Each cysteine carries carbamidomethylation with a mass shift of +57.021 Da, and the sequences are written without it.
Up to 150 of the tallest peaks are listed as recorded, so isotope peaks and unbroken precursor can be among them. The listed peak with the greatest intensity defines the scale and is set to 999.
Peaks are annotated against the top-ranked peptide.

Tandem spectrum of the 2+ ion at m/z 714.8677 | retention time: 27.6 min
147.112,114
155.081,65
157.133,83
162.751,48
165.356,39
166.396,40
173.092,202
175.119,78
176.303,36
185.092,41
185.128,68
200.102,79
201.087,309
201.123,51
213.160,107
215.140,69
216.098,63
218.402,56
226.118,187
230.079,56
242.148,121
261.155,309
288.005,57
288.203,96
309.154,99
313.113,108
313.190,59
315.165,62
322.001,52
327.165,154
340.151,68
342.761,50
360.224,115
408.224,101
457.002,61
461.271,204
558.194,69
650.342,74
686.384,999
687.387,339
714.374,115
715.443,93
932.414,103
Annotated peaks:
147.112  y1
261.155  y3
360.224  y4
461.271  y5
686.384  y7
201.087  b2
173.092  a2
201.123  internal TV
216.098  internal NT
226.118  internal PQ
230.079  internal DN
309.154  internal PQT-H2O
315.165  internal NTV
327.165  internal PQT
687.387  y7 iso1
Sequences that fit:
- AELDNTVPQTVGGK, probability 0.90
Molecular formula: C60H101N17O23 | Calculated mass: 1427.7256 Da | Error: -3.3 ppm | Matched intensity: 62% | Cleavages seen: 6 of 13 | Source protein: Ent-kaurene oxidase (MMYC01_210433, A0A175VNS5) | Protein's organism: Madurella mycetomatis | Observed mass: 1427.721 Da | Order not fixed by the main ion series: A1-E2, L3-V7, P8-Q9

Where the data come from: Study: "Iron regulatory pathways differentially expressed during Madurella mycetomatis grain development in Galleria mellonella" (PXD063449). Organism(s): Madurella mycetomatis. The sample: strain: MM55; material: mycelia; treatment: iron limitation; time: 7 days; medium: iron-deplete yeast nitrogen base with glucose and glutamine, pH 6.5; extract: SDS lysate, FASP tryptic digest. Proteins were subjected to digestion with trypsin. The peptide ions were fragmented by HCD; the mass spectrometer was Q Exactive.